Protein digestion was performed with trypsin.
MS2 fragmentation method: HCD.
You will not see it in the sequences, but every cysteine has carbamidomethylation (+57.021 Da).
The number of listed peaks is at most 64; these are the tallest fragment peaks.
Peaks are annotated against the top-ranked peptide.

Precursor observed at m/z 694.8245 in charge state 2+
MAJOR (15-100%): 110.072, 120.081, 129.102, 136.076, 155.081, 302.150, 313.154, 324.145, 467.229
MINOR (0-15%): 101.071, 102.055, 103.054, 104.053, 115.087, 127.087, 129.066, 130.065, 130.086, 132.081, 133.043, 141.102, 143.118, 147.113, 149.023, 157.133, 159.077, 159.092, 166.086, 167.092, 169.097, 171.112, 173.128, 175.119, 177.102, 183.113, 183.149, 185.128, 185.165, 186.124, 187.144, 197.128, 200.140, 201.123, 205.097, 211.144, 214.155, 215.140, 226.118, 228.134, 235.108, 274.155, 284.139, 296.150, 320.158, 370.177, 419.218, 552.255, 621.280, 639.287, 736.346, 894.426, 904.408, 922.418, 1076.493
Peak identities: 166.086 y(1) +F, 313.154 y(2) +F, 370.177 y(3) +G, 467.229 y(4) +P, 324.145 b(2) +HW, 552.255 b(4) +LD, 639.287 b(5) +S, 736.346 b(6) +P, 922.418 b(7) +W, 1076.493 b(9) +PG, 419.218 b(3)-H2O, 621.280 b(5)-H2O, 904.408 b(7)-H2O, 296.150 a(2), 894.426 a(7), 127.087 PG-CO internal, 155.081 PG internal, 177.102 GF-CO internal, 205.097 GF internal, 284.139 PW internal, 302.150 PGF internal, 110.072 Imm-H, 120.081 Imm-F, 159.092 Imm-W
Possible peptides: {"HWLDSPWPGFF": 0.99}
Modifications: none
Matched intensity: 63%
Bond coverage: 8 of 10
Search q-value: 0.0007
Peptide ends: one end was not made by the enzyme